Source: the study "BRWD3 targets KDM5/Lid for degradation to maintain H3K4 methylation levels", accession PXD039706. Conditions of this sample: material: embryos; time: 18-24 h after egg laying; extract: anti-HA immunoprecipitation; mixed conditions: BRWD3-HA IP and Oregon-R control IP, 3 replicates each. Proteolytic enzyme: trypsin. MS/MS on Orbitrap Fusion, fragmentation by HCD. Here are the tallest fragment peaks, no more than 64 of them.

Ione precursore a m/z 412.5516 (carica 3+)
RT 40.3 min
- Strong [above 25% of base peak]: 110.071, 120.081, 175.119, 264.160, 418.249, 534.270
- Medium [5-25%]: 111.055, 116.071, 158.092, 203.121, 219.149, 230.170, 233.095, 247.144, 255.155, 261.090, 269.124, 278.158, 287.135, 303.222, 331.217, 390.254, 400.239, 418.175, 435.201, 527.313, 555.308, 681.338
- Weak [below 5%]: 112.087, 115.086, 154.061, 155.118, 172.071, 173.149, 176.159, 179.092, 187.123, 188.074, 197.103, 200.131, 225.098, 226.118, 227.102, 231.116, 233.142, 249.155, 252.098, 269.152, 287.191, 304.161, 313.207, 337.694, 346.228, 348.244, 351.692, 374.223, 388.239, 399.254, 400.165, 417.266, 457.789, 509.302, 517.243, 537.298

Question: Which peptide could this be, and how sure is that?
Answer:
1) [+229.1629]-TSHFVMER, probability 99%

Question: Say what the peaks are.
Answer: imm. H = 110.071, imm. R-17 = 112.087, imm. F = 120.081, y(1)-17 = 158.092, y(1) = 175.119, int SH-28 = 197.103, int VM-28 = 203.121, int FV-28 = 219.149, int SH = 225.098, intact tag = 230.170, int VM = 231.116, int ME-28 = 233.095, int FV = 247.144, int ME = 261.090, b(3)-18^2 = 269.152, b(3)^2 = 278.158, y(2)-17 = 287.135, a(1) = 303.222, y(2) = 304.161, b(1) = 331.217, b(4)^2 = 351.692, a(2) = 390.254, b(2)-18 = 400.239, y(3)-17 = 418.175, b(2) = 418.249, y(3) = 435.201, y(4)-17 = 517.243, a(3) = 527.313, y(4) = 534.270, b(3)-18 = 537.298, b(3) = 555.308, y(5) = 681.338

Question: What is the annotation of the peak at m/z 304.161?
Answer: The peak at m/z 304.161 belongs to y(2), i.e. the last 2 residues (ER), charge 1+.